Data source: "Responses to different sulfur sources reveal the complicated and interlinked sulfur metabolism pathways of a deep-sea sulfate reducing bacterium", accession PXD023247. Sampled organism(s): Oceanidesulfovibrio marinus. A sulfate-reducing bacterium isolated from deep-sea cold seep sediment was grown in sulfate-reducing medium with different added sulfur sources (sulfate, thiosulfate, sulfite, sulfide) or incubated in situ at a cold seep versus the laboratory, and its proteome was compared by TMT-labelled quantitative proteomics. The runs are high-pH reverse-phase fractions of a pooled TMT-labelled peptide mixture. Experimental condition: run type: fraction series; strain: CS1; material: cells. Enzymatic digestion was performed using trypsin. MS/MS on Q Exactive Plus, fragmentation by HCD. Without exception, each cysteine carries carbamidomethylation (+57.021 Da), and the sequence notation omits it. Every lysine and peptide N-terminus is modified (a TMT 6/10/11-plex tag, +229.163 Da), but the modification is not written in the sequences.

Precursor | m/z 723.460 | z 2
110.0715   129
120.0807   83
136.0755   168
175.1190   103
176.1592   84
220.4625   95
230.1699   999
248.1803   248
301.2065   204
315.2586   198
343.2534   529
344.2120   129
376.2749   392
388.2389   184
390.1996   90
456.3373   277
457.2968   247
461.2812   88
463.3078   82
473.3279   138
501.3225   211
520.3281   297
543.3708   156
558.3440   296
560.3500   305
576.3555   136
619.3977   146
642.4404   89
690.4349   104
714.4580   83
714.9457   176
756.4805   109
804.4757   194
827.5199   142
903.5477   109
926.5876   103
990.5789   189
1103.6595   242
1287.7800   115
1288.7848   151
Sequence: IISVNAVGSK
Conf.: 0.99
Other candidates: none close
Modified residues: only the fixed ones; Bonds covered: 9 of 9; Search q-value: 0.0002; Protein match: PH regulation protein F (DQK91_07840, A0A6P1ZIG5); Position in protein: 33-42
Peak identities:
  230.1699 intact tag
  315.2586 a1
  343.2534 b1
  376.2749 y1
  456.3373 b2
  463.3078 y2
  520.3281 y3
  543.3708 b3
  619.3977 y4
  642.4404 b4
  690.4349 y5
  714.4580 p-H2O^2
  714.9457 p-NH3^2
  756.4805 b5
  804.4757 y6
  827.5199 b6
  903.5477 y7
  926.5876 b7
  990.5789 y8
  1103.6595 y9